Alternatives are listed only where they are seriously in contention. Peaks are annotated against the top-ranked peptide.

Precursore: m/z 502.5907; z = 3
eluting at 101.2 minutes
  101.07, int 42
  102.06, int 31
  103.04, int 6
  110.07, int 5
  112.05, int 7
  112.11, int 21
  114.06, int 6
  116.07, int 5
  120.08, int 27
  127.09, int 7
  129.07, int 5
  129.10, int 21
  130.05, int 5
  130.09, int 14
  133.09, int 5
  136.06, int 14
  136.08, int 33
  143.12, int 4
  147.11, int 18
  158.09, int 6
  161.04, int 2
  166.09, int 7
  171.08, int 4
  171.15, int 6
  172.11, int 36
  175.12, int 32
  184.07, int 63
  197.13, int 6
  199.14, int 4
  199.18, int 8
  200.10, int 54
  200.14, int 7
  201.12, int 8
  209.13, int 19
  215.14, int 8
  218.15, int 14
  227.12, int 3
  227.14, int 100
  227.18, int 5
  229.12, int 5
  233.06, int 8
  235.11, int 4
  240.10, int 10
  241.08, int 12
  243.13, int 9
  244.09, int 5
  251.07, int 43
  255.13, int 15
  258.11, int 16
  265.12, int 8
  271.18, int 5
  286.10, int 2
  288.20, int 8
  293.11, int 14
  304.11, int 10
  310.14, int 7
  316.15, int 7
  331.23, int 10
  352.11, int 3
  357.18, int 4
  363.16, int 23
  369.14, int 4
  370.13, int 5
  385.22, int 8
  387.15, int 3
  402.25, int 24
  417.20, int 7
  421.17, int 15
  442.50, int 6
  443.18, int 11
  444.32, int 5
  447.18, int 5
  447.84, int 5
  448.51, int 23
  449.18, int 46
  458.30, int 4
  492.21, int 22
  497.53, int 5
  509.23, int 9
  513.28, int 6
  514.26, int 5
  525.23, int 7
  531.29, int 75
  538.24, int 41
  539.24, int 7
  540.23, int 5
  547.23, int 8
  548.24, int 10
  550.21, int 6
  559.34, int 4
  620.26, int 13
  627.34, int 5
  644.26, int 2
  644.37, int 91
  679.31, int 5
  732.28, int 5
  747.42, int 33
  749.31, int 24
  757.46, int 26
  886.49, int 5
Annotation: {"y1+": 175.12, "y2+": 288.20, "y3+": 402.25, "y4+": 531.29, "y5+": 644.37, "y6+": 757.46, "b1+": 129.07, "b2+": 200.10, "b3+": 363.16, "b4+": 492.21, "b5+": 620.26, "b6+": 749.31, "y1-NH3+": 158.09, "y2-NH3+": 271.18, "y3-NH3+": 385.22, "y4-H2O+": 513.28, "y4-NH3+": 514.26, "y5-NH3+": 627.34, "b6-NH3+": 732.28, "a1+": 101.07, "a2+": 172.11, "LEN internal": 357.18, "EQE-H2O internal": 369.14, "EQE internal": 387.15, "YEQ internal": 421.17, "YEQE internal": 550.21, "immonium E": 102.06, "immonium Y": 136.08}
Sequence: (+57.02)-AAYEQELLENLR
Estimated confidence: 90%
Molecular formula: C65H104N18O23
Monoisotopic mass: 1504.7522 Da
Error: -1.3 ppm
Intensity explained: 41%
Bond coverage: 11 of 11
Organism: Chlorella vulgaris
Neutral mass: 1504.750 Da
Order not fixed by the main ion series: none

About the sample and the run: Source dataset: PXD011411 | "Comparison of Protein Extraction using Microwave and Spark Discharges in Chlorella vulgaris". Biological source: Chlorella vulgaris. Recorded for this sample: material: whole cells; treatment: spark discharge; extract: pellet; time: directly processed. The digest was prepared with trypsin. The mass spectrometer used was Q Exactive, with HCD as the fragmentation method.